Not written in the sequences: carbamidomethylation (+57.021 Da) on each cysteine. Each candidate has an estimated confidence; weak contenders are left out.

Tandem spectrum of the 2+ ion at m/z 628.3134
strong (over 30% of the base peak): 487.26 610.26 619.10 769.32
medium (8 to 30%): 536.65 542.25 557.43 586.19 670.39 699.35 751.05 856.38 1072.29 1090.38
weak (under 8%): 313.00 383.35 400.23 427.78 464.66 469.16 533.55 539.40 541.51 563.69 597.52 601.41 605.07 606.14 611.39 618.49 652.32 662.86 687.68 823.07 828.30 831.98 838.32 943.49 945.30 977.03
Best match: TAPGTELVSSFF, probability 0.99
PTMs: none | Elemental formula: C58H86N12O19 | Theoretical neutral mass: 1254.6132 Da | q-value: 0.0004 | Protein: Phosphate acetyltransferase (pta, A0A136WB98) | Taxon: Anaerotignum neopropionicum | Precursor neutral mass: 1254.612 Da | Order not shown by the fragments: T1-E6
Identified fragments: 313.00 [y2], 469.16 [y4-H2O], 487.26 [y4], 557.43 [b6], 586.19 [y5], 619.10 [precursor-H2O++], 652.32 [b7-H2O], 670.39 [b7], 699.35 [y6], 769.32 [b8], 838.32 [b9-H2O], 856.38 [b9], 943.49 [b10], 1072.29 [b11-H2O], 1090.38 [b11]

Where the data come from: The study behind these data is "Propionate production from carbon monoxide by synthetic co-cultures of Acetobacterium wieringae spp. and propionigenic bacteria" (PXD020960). The study covers Acetobacterium wieringae and Anaerotignum neopropionicum DSM 3847. Sample details: strain: Acetobacterium wieringae strain JM + Anaerotignum neopropionicum DSM 3847; material: cell pellet; treatment: carbon monoxide with 20 mM acetate; medium: basal medium with 1 mM formate, 0.1 g/L yeast extract, 20 mM acetate, CO/N2/CO2 (50:30:20) headspace; time: day 15; extract: SDS lysate, in-gel trypsin digest; fraction: gel slice 3. Proteolytic enzyme: trypsin. Note that the data were acquired on LTQ Orbitrap with CID fragmentation. Fragment m/z values are accurate only to about 0.5.